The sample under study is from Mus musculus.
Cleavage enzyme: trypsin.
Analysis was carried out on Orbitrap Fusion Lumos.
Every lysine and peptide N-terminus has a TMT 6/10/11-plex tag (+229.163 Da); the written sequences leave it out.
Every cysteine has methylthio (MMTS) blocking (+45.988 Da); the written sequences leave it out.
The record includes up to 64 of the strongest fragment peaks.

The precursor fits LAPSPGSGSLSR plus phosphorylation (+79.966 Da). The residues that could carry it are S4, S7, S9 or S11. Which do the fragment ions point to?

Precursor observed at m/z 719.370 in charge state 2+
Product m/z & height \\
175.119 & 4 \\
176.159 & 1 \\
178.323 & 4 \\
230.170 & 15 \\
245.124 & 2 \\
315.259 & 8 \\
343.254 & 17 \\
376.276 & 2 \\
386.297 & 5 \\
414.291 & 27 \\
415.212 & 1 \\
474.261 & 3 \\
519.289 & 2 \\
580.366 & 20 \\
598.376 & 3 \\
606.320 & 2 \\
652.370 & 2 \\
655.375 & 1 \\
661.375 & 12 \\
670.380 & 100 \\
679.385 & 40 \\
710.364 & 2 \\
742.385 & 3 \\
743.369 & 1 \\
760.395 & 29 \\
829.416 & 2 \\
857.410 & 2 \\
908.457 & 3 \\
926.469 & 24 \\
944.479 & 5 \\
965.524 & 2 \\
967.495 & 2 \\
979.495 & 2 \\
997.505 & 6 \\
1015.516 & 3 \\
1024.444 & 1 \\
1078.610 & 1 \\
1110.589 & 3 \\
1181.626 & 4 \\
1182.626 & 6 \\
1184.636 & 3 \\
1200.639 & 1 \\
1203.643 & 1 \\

The site is S4, and the peptide is written LAPS[+79.9663]PGSGSLSR. The modification must be on S4, not on S7, to fit y6 at 606.320 and y8 at 760.395. y5 at 519.289, y6 at 606.320 and y8 at 760.395 can be matched with the modification on S4, but not with it on S9. S4 fits y5 at 519.289, y6 at 606.320 and y8 at 760.395; the alternative, S11, fails to.

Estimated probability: 99%
Ion assignments:
175.12,y1
230.17,tag ion
245.12,y2-NH3
315.26,a1
343.25,b1
386.30,a2
414.29,b2
415.21,y9-H3PO4 2+
519.29,y5
580.37,b4-H3PO4
606.32,y6
670.38,p-H3PO4 2+
710.36,p-H2O 2+
742.39,y8-H2O
743.37,y8-NH3
760.40,y8
829.42,y9-H3PO4
926.47,y10-H3PO4
965.52,b9-H3PO4
997.51,y11-H3PO4
1024.44,y10
1078.61,b10-H3PO4